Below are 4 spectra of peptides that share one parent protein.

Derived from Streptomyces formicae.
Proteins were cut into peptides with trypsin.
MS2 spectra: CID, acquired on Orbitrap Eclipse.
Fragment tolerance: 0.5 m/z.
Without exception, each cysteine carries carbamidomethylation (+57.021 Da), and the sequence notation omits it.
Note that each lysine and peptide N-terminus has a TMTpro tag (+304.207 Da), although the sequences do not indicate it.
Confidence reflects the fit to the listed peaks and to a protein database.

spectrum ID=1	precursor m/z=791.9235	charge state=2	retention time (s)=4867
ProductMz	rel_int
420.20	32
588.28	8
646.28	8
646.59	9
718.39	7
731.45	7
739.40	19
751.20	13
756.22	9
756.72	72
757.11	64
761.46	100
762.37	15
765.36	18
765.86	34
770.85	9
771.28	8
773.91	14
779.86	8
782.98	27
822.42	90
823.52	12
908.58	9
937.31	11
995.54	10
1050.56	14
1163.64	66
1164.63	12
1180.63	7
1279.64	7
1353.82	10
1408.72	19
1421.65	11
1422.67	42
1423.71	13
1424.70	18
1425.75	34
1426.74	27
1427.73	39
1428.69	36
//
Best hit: DLLDFSAGGVER (0.98)
Interpreted peaks: 420.20 (b_1); 588.28 (y_6); 646.59 (b_3); 761.46 (b_4); 762.37 (b_4 M+1); 782.98 (precursor-H2O 2+); 822.42 (y_8); 823.52 (y_8 M+1); 908.58 (b_5); 937.31 (y_9); 995.54 (b_6); 1050.56 (y_10); 1163.64 (y_11); 1164.63 (y_11 M+1); 1180.63 (b_9); 1279.64 (b_10); 1408.72 (b_11)

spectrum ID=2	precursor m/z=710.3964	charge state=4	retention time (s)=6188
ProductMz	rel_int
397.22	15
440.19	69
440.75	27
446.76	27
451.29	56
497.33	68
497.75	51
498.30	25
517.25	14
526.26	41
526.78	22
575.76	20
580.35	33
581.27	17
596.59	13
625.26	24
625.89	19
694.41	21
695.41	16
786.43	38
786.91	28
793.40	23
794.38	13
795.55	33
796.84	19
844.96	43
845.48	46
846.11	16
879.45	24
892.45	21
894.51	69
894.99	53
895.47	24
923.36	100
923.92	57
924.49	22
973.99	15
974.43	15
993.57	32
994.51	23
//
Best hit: FIEVVTPAIESVVVGDPSDEK (0.99)
Interpreted peaks: 440.19 (y_5 2+); 451.29 (y_1); 526.26 (y_7 2+); 575.76 (y_8 2+); 580.35 (y_2); 581.27 (y_2 M+1); 625.26 (y_9 2+); 694.41 (b_3); 695.41 (y_3); 786.43 (b_12-H2O 2+); 793.40 (b_4); 794.38 (b_4 M+1); 795.55 (b_12 2+); 845.48 (b_13 2+); 879.45 (y_5); 892.45 (b_5); 894.51 (b_14 2+); 923.92 (y_15 2+); 973.99 (y_16 2+); 993.57 (b_6); 994.51 (y_6)

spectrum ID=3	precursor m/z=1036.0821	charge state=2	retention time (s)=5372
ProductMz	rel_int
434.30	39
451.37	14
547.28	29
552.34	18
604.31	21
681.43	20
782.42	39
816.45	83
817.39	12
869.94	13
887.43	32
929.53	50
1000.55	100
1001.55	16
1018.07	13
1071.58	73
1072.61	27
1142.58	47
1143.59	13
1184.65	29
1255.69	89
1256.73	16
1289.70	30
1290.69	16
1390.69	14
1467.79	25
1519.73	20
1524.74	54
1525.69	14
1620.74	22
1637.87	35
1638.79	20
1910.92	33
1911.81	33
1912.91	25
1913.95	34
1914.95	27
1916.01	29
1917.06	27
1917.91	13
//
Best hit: ELGPDALAAFTETK (0.99)
Interpreted peaks: 434.30 (b_1); 451.37 (y_1); 547.28 (b_2); 552.34 (y_2); 604.31 (b_3); 681.43 (y_3); 782.42 (y_4); 816.45 (b_5); 817.39 (b_5 M+1); 887.43 (b_6); 929.53 (y_5); 1000.55 (y_6 or b_7); 1071.58 (y_7); 1072.61 (y_7 M+1); 1142.58 (b_9); 1143.59 (b_9 M+1); 1184.65 (y_8); 1255.69 (y_9); 1256.73 (y_9 M+1); 1289.70 (b_10); 1290.69 (b_10 M+1); 1390.69 (b_11); 1467.79 (y_11); 1519.73 (b_12); 1524.74 (y_12); 1525.69 (y_12 M+1); 1620.74 (b_13); 1637.87 (y_13); 1638.79 (y_13 M+1)

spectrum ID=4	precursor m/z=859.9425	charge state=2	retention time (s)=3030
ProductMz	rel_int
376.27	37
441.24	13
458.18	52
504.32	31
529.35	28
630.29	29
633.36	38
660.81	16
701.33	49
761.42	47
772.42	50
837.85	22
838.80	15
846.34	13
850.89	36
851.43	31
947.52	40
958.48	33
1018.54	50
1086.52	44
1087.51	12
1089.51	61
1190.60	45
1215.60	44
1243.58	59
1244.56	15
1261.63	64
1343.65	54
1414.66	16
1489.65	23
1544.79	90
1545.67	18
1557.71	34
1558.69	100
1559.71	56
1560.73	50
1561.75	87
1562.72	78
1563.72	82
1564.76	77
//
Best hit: AQEQWAATAPADR (0.99)
Interpreted peaks: 376.27 (b_1); 441.24 (y_4-NH3); 458.18 (y_4); 504.32 (b_2); 529.35 (y_5); 630.29 (y_6); 633.36 (b_3); 701.33 (y_7); 761.42 (b_4); 772.42 (y_8); 850.89 (precursor-H2O 2+); 947.52 (b_5); 958.48 (y_9); 1018.54 (b_6); 1086.52 (y_10); 1087.51 (y_10 M+1); 1089.51 (b_7); 1190.60 (b_8); 1215.60 (y_11); 1261.63 (b_9); 1343.65 (y_12); 1544.79 (b_12); 1545.67 (b_12 M+1)

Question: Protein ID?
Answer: Aldehyde dehydrogenase in hypothetical Actinobacterial gene cluster (KY5_1407c, A0A291Q4K5).

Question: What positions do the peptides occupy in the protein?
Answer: AQEQWAATAPADR (34-46), DLLDFSAGGVER (88-99), FIEVVTPAIESVVVGDPSDEK (277-297), ELGPDALAAFTETK (429-442).

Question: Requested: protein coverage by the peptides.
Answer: 60 of its 450 residues (13%).